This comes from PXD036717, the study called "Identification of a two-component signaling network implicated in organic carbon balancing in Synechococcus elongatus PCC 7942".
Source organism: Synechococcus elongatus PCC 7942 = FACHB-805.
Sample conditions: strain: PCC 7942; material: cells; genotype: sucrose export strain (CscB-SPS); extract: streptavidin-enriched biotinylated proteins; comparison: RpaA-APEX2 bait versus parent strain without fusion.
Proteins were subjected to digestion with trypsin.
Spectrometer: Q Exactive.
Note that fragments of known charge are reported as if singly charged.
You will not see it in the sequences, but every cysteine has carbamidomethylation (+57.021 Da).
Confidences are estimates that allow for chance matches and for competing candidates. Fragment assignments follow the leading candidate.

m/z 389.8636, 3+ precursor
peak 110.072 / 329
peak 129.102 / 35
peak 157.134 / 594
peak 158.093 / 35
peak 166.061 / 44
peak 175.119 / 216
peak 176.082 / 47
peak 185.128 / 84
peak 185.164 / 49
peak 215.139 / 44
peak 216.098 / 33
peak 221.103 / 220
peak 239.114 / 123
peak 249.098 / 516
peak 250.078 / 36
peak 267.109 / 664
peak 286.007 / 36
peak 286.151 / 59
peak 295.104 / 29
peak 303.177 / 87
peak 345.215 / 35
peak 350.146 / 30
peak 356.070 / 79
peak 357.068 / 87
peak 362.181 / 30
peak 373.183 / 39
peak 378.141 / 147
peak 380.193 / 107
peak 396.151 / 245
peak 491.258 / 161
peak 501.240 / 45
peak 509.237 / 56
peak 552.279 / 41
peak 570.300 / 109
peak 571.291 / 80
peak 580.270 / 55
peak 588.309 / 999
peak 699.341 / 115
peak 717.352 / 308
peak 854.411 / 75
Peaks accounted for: H immonium at 110.07, a2 at 157.13, y1-NH3 at 158.09, y1 at 175.12, b2 at 185.13, int SQ at 216.10, int EH-CO at 239.11, int EH-H2O at 249.10, int EH at 267.11, y2-NH3 at 286.15, y2 at 303.18, int LEH-H2O at 362.18, y3-NH3 at 373.18, int EHE-H2O at 378.14, int LEH at 380.19, int EHE at 396.15, y4 at 491.26, int LEHE at 509.24, a5 at 552.28, y5-H2O at 570.30, b5 at 580.27, y5 at 588.31, y6-H2O at 699.34, y6 at 717.35, y7 at 854.41
Proposed peptide: ALEHEPTSQR - confident, 99%
Modified residues: none
Theoretical neutral mass: 1166.5680 Da
Mass error: +0.8 ppm
Share of listed intensity explained: 85%
Bond coverage: 7 of 9
Neutral mass: 1166.569 Da
Order not shown by the fragments: A1-L2, T7-S8